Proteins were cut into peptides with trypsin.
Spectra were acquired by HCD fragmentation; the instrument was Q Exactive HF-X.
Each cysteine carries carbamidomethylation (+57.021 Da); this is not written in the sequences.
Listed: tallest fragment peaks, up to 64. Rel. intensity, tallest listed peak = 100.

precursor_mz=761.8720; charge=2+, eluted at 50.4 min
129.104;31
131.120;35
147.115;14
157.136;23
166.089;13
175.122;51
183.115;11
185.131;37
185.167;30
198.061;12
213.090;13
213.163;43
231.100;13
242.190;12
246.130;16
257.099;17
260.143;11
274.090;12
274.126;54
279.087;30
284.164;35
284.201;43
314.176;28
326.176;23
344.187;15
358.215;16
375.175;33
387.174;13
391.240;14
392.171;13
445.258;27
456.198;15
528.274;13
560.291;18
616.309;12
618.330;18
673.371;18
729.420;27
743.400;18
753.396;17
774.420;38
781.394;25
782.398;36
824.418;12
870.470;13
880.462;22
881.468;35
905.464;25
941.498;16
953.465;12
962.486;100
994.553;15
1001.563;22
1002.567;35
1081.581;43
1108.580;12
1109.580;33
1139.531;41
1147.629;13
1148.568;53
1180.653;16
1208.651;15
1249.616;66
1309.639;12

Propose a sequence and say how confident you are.
ICTWGMTLDQAAR
Conf.: confident, 99%

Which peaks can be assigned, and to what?
y1 175.122, a2 246.130, b2 274.126, b3 375.175, y4 445.258, y5 560.291, y11-18^2 616.309, y6 673.371, y7 774.420, y8 905.464, y9 962.486, y10 1148.568, y11 1249.616
Apparently also in the isolation window: IAEVDIVYGEGISR (2+, m/z 760.92): b2 185.131, b3 314.176, b5 528.274, y6 618.330, y7 781.394, y8 880.462, y10 1108.580